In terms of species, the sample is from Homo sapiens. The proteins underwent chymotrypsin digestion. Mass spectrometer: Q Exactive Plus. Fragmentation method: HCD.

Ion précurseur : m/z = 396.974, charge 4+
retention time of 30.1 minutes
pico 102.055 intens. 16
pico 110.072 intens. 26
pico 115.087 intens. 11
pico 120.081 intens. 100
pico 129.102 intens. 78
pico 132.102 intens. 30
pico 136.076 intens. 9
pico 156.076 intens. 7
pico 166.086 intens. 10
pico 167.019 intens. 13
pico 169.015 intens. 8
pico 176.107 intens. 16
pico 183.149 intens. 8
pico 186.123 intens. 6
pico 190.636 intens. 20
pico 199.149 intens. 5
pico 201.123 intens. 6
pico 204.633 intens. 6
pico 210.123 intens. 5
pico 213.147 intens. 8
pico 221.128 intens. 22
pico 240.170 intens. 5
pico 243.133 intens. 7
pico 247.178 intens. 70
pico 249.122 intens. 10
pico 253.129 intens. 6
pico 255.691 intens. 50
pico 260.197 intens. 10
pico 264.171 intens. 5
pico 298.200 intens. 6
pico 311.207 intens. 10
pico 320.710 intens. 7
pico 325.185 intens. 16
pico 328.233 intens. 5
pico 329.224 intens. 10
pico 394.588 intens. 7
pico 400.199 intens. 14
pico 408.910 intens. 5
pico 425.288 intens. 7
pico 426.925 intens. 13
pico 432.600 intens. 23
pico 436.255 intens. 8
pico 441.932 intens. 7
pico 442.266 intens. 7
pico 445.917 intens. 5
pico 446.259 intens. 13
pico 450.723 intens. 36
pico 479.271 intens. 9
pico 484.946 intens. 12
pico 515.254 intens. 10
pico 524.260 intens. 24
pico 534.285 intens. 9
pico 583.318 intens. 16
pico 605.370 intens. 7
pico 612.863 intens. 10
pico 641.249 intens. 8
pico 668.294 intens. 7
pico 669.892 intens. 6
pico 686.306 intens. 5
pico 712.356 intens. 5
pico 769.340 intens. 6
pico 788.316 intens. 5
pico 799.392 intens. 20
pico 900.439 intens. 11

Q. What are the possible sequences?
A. KKAPIFTSEHGEKL
Conf.: 99%

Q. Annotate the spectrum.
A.
Imm-F: 120.08
b2 2+: 129.10
y8 2+: 450.72
y1: 132.10
Imm-H: 110.07
y9 2+: 524.26
internal FT-CO: 221.13
y7: 799.39
y5: 583.32
Imm-E: 102.06
y7 2+: 400.20
y4: 446.26
y8: 900.44
y2: 260.20
y9-H2O 2+: 515.25
internal FT: 249.12
b3-NH3: 311.21
b4 2+: 213.15
b4: 425.29
b4-NH3 2+: 204.63
y6: 712.36
b3: 328.23
b2-NH3: 240.17

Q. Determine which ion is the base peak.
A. It is Imm-F at m/z 120.081: the immonium ion of phenylalanine.

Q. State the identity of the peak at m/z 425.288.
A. mz=425.288; ion=b4; description=the first 4 residues (KKAP), charge 1+

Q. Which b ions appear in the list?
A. b2, b3 and b4.